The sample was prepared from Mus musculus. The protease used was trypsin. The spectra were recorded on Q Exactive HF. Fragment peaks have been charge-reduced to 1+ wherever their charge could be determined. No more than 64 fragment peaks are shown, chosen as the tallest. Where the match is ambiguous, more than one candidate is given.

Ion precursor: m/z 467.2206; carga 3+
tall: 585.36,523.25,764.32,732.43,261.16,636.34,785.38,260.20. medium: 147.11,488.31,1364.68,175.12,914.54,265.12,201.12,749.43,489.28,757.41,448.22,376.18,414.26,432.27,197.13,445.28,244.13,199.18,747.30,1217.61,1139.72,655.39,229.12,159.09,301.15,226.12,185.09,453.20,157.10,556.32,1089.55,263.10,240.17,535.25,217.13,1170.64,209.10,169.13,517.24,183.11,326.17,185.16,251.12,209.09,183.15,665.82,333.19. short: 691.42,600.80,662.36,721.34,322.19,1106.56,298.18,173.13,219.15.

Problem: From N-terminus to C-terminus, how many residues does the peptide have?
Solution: A total of 12 residues.

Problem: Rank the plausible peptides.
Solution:
- KGDFSNDIFDNK, probability 99%

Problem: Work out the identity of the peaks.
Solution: [(523.25, "y4"), (764.32, "b7"), (261.16, "y2"), (147.11, "y1"), (448.22, "b4"), (376.18, "y3"), (244.13, "y2-NH3"), (747.30, "b7-NH3"), (301.15, "b3"), (535.25, "b5"), (517.24, "b5-H2O")]